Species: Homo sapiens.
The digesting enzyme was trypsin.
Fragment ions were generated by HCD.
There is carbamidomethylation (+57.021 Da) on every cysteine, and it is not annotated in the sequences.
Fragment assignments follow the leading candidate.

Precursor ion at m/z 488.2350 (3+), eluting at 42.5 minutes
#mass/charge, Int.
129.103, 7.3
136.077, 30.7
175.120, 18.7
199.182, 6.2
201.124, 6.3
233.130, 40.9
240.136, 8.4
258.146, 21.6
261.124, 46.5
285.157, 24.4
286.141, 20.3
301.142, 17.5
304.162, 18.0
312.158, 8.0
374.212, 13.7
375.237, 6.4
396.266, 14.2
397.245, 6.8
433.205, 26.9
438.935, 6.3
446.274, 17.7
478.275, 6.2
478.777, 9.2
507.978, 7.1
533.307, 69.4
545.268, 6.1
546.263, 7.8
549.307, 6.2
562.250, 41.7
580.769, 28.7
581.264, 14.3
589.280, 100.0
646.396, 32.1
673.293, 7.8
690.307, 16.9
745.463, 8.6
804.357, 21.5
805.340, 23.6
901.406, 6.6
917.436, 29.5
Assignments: 136.077 -> immonium Y; 175.120 -> y1; 233.130 -> internal PY-CO; 258.146 -> a3; 261.124 -> internal PY; 286.141 -> b3; 304.162 -> y2; 374.212 -> internal IPY; 433.205 -> y3; 546.263 -> b5; 562.250 -> y4; 580.769 -> y9-NH3(2+); 589.280 -> y9(2+); 690.307 -> y5; 804.357 -> y6; 917.436 -> y7
Top hit: N[Deamidated]GIPYLNQEEER (secure)
Modified residues: deamidation on N1; Monoisotopic mass: 1461.6736 Da; Observed mass: 1461.683 Da